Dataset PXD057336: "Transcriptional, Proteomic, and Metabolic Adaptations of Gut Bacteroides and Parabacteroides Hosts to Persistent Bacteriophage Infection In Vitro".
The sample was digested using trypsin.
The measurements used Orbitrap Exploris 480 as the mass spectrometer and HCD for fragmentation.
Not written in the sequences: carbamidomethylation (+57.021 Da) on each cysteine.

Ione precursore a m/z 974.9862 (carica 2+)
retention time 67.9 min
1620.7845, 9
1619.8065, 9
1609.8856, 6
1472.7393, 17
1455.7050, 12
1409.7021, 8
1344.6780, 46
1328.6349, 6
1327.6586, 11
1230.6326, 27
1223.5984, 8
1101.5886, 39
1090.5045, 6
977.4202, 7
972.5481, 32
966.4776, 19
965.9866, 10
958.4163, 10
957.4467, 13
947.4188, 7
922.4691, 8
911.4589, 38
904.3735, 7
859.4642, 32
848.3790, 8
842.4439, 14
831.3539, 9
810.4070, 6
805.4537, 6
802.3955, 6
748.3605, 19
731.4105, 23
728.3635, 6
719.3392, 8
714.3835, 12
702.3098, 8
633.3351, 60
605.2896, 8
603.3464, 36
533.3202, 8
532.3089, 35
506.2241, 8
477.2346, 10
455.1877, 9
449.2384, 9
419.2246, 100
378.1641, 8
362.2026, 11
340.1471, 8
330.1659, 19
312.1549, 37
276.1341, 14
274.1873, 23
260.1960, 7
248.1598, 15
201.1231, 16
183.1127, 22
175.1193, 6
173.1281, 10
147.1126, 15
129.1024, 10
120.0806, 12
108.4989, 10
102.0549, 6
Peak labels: y1 +K at 147.1126, y2 +T at 248.1598, y3 +N at 362.2026, y4 +G at 419.2246, y5 +I at 532.3089, y6 +A at 603.3464, y7 +Q at 731.4105, y8 +Q at 859.4642, y9 +L at 972.5481, y10 +E at 1101.5886, y11 +E at 1230.6326, y12 +N at 1344.6780, y13 +Q at 1472.7393, y14 +F at 1619.8065, y14(2+) at 810.4070, b2 +VT at 201.1231, b3 +E at 330.1659, b4 +F at 477.2346, b5 +Q at 605.2896, b6 +N at 719.3392, b7 +E at 848.3790, b8 +E at 977.4202, b9 +L at 1090.5045, y1-18 at 129.1024, y7-17 at 714.3835, y8-17 at 842.4439, y12-17 at 1327.6586, y13-17 at 1455.7050, y13-17(2+) at 728.3635, b2-18 at 183.1127, b3-18 at 312.1549, b6-17 at 702.3098, b7-17 at 831.3539, a2 at 173.1281, a4 at 449.2384, precursor-18(2+) at 965.9866, precursor-17(2+) at 966.4776, int. FQ at 276.1341, int. TEF at 378.1641, int. TEFQ at 506.2241, imm. E at 102.0549, imm. F at 120.0806
Likeliest peptide: VTEFQNEELQQAIGNTK [99%]
Precursor error: +2.1 ppm; Matched intensity: 73%; Bonds covered: 15 of 16